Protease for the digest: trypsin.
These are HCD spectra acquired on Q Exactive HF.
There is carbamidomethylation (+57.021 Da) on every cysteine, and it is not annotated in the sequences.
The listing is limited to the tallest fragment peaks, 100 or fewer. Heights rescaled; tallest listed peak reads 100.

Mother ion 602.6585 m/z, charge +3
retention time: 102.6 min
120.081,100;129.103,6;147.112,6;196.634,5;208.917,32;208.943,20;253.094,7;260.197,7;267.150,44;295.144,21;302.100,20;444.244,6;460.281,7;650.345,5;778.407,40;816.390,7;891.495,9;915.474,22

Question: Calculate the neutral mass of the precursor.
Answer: Taking the proton mass 1.00728 off the m/z and then multiplying by 3 gives 1804.954 Da.

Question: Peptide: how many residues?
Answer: Length: 16 residues.

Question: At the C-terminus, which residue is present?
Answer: Lysine, symbol K.

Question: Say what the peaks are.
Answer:
| m/z | ion |
|---|---|
| 147.112 | y1 |
| 260.197 | y2 |
| 460.281 | y4 |
| 778.407 | y7 |
| 891.495 | y8 |
| 650.345 | y12(2+) |
| 295.144 | b2 |
| 816.390 | b7 |
| 915.474 | b8 |
| 129.103 | y1-H2O |
| 267.150 | a2 |
| 253.094 | internal HN(deam) |
| 120.081 | imm. F |

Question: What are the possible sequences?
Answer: FFLVHN(deam)GVIGNFAELK (fairly confident)

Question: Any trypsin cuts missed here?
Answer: Missed sites: 0.

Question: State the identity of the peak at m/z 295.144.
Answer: At m/z 295.144 the ion is b2, which denotes the first 2 residues (FF), charge 1+.

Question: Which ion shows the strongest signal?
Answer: m/z: 120.081 | Ion: imm. F | Description: the immonium ion of phenylalanine